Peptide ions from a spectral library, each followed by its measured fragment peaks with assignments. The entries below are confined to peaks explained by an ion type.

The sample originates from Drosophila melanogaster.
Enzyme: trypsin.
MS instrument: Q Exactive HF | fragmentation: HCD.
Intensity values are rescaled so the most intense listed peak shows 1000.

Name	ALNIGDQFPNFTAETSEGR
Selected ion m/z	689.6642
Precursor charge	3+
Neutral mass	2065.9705
MZ RA assignment
157.1338 302 a2
171.1144 85 internal IG
175.1193 161 y1
185.1288 205 b2
200.1399 288 internal LN-CO
212.1030 322 internal PN
228.1338 143 internal LN
232.1412 125 y2
244.0945 113 internal DQ
299.1714 529 b3
301.1145 159 internal GDQ
359.1746 118 internal FPN
361.1805 129 y3
384.2595 154 a4
412.2590 117 b4
549.2609 713 y5
604.7832 142 y11++
678.3064 670 y6
695.3342 118 b7-NH3
731.3315 150 y7-H2O
749.3435 1000 y7
842.4095 153 b8-NH3
850.3913 869 y8
859.4333 193 b8
997.4598 281 y9
1111.5045 184 y10
1190.5428 300 y11-H2O
1208.5547 648 y11
1355.6254 120 y12
END
Posterior probability: 0.99

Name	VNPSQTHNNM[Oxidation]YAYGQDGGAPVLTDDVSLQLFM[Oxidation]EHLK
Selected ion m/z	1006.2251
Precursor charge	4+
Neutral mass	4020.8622
MZ RA assignment
301.1143 124 internal GQD
310.2125 131 internal PVL
349.1491 105 internal YGQ
397.2565 139 y3
464.1797 122 internal YGQD
526.2968 212 y4
570.2476 122 b10++
641.3124 246 internal PVLTDD
673.3323 196 y5
687.3009 208 b12++
820.4039 399 y6
846.4113 95 y14++
878.4217 110 b8
902.9618 141 y15++
933.4880 425 y7
969.0270 187 y17-CH4SO++
992.0302 102 y17-H2O++
992.5073 145 y17-NH3++
1001.0226 1000 y17++
1011.4280 102 b19++
1036.5403 99 y18++
1044.5225 133 y8-NH3
1061.5513 430 y8
1093.5636 305 y20++
1139.4835 149 b10
1151.0820 219 y21++
1174.6266 299 y9
1197.6649 220 y10-CH4SO
1206.5830 93 y22-NH3++
1243.6193 244 y23++
1261.6653 640 y10
1302.5514 176 b11
1325.1708 117 y24++
1356.5629 92 b12-NH3
1360.7416 181 y11
1373.5946 478 b12
1475.7655 194 y12
1536.6510 193 b13
1590.7943 264 y13
1593.6818 112 b14
1627.8302 159 y14-CH4SO
1691.8381 531 y14
1804.9381 290 y15
2001.0460 291 y17
END
Posterior probability: 0.99

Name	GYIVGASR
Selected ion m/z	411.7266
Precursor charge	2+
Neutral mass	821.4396
MZ RA assignment
60.0452 32 imm S
72.0815 81 imm V
86.0972 1000 imm L/I
136.0760 158 imm Y
175.1197 85 y1
185.1653 95 internal IV-CO
193.0977 366 a2
213.1593 27 internal IV
221.0926 155 b2
245.1241 28 y2-NH3
334.1769 73 b3
390.2098 425 y4
489.2787 404 y5
602.3631 116 y6
END
Posterior probability: 0.95